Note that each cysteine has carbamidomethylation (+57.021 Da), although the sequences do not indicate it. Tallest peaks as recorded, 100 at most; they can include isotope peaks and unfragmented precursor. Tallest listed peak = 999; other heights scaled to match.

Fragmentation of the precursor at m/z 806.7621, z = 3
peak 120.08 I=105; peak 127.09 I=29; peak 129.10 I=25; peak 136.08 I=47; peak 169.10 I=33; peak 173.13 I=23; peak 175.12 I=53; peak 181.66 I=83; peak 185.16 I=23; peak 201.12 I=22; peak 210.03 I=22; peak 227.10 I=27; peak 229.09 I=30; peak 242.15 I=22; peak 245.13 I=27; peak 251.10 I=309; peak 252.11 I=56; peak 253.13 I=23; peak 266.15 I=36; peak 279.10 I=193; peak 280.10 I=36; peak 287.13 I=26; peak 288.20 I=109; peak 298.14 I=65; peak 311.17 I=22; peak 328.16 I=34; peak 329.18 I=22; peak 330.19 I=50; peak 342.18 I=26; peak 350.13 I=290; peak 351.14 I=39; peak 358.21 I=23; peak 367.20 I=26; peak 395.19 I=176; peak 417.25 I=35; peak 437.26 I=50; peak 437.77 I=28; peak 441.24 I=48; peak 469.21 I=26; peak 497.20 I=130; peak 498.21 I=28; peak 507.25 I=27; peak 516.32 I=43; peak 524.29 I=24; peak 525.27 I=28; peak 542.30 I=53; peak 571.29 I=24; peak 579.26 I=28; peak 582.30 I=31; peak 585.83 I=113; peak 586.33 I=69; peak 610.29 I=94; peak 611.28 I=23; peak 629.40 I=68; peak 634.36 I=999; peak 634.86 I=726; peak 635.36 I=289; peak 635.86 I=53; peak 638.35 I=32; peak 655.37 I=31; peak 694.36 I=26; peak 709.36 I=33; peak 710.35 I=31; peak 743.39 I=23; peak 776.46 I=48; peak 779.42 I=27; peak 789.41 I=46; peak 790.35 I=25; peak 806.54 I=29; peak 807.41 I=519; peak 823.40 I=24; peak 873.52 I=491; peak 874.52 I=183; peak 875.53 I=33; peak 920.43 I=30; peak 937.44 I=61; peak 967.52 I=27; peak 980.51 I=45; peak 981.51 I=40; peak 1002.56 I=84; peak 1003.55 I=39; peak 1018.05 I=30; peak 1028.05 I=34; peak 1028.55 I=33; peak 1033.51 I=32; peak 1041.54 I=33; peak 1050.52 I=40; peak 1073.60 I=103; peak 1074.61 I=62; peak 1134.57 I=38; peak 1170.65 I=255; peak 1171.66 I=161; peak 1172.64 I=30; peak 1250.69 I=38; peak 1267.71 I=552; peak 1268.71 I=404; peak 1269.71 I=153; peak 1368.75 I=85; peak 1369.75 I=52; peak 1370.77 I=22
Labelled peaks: 175.12 y1 +R, 288.20 y2 +L, 417.25 y3 +E, 516.32 y4 +V, 629.40 y5 +L, 776.46 y6 +F, 873.52 y7 +P, 437.26 y7++, 1002.56 y8 +E, 1073.60 y9 +A, 1170.65 y10 +P, 585.83 y10++, 1267.71 y11 +P, 634.36 y11++, 1368.75 y12 +T, 279.10 b2 +DY, 350.13 b3 +A, 497.20 b4 +F, 610.29 b5 +I, 709.36 b6 +V, 823.40 b7 +N, 937.44 b8 +N, 1050.52 b9 +L, 1250.69 y11-NH3, 1033.51 b9-NH3, 251.10 a2, 469.21 a4, 169.10 int(PA), 227.10 int(EP), 229.09 int(NN), 245.13 int(PF), 266.15 int(PPA), 298.14 int(PAE), 311.17 int(NLT-H2O), 328.16 int(VNN), 329.18 int(NLT), 342.18 int(NNL), 358.21 int(PFL), 367.20 int(TPPA), 395.19 int(PPAE), 441.24 int(IVNN), 120.08 Imm-F, 136.08 Imm-Y, 252.11 a2 M+1, 280.10 b2 M+1, 351.14 b3 M+1, 437.77 y7++ M+1, 498.21 b4 M+1, 586.33 y10++ M+1, 634.86 y11++ M+1, 635.36 y11++ M+2, 635.86 y11++ M+3, 874.52 y7 M+1, 875.53 y7 M+2, 1003.55 y8 M+1, 1171.66 y10 M+1, 1268.71 y11 M+1, 1269.71 y11 M+2, 1369.75 y12 M+1
Leading candidate: DYAFIVNNLTPPAEPFLVELR
Confidence: very high
Chemical formula: C114H172N26O32 | Precursor mass error: +0.6 ppm | Intensity explained: 81% | Bonds covered: 19 of 20 | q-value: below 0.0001 | Protein match: Uncharacterized protein Rv0036c (Rv0036c, P9WM91) | Residues: 172-192 | Observed mass: 2417.264 Da | Order not fixed by the main ion series: D1-Y2

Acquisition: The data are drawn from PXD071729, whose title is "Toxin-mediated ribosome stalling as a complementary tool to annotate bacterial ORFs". Species: Mycobacterium tuberculosis H37Rv. Digest: trypsin. Data acquired on Orbitrap Eclipse.